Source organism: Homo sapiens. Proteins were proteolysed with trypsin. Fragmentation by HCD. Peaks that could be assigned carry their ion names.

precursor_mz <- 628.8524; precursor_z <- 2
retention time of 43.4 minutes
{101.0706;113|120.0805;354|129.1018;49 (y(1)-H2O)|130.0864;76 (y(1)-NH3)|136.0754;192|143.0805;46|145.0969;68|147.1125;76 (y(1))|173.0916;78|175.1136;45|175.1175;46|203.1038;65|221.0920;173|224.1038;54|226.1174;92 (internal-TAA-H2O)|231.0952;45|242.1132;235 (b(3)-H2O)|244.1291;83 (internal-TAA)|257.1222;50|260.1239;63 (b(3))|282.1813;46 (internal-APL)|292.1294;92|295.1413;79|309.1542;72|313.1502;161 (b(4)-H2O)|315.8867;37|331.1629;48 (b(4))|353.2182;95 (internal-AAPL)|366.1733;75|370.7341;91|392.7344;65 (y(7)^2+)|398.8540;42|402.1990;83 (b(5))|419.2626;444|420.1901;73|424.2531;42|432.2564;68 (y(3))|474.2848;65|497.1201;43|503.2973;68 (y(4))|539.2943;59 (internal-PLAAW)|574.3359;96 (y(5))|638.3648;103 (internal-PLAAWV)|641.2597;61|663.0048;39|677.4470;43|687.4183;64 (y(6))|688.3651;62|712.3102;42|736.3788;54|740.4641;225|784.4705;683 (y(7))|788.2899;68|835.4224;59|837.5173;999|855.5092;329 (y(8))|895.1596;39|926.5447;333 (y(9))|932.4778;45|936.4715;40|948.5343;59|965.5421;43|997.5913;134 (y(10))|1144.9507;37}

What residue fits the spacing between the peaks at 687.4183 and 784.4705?
Peak-to-peak difference 97.0522; matches proline (P), residue mass 97.0528.

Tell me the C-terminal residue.
K, lysine.

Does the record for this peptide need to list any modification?
No.

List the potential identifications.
{"ASTAAAPLAAWVK": "high, 99%"}